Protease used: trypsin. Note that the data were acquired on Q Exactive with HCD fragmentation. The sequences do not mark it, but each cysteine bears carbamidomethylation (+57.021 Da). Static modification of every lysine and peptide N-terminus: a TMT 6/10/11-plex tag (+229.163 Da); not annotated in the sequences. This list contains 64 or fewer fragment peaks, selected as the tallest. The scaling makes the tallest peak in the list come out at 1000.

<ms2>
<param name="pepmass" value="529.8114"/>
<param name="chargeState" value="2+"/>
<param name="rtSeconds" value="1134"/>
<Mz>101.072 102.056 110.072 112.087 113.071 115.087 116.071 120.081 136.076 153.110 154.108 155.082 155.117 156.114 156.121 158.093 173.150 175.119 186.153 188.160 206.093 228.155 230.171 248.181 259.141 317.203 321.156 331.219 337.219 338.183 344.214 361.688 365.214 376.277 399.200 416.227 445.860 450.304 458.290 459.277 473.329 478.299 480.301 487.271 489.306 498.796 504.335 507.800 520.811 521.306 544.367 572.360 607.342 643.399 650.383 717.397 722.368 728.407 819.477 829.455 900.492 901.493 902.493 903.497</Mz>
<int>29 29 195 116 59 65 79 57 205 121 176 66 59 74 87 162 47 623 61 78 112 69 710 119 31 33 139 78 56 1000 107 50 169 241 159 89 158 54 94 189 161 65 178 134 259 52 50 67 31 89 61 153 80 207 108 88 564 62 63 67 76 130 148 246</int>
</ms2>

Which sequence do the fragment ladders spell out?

Precursor m/z = 529.8114, charge = 2+, neutral mass = 1057.608 Da.

y ladder, read from the C-terminal end, beginning with water plus a proton (19.018):
y1 175.119: +156.101 = R
y? 416.227: +241.108 = a gap that this step does not resolve
y? 728.407: +312.180 = a gap that this step does not resolve
Last y ion to whole peptide (MH+): 330.21 = T with the terminal +229.16

Starting from a proton (1.007), the b series reads from the N-terminus:
b1 331.219: +330.212 = T with the terminal +229.16
b2 459.277: +128.058 = Q
b3 572.360: +113.083 = L/I
b4 643.399: +71.039 = A

The steps fix TQLA(241.108 Da)R, where a mass stands for residues that they leave open. Any L could be I.

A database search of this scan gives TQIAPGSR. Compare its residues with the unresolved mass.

PGS weighs 241.106, for the gap of 241.108.
Its calculated mass is 1057.608 Da, and the precursor gives 1057.608.

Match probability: 98%
Annotated peaks: imm Q at 101.072 | imm R-NH3 at 112.087 | y1-NH3 at 158.093 | y1 at 175.119 | tag ion at 230.171 | b1 at 331.219 | y4-NH3 at 399.200 | y4 at 416.227 | b2 at 459.277 | prec-H2O++ at 520.811 | a3 at 544.367 | b3 at 572.360 | b4 at 643.399 | y7 at 728.407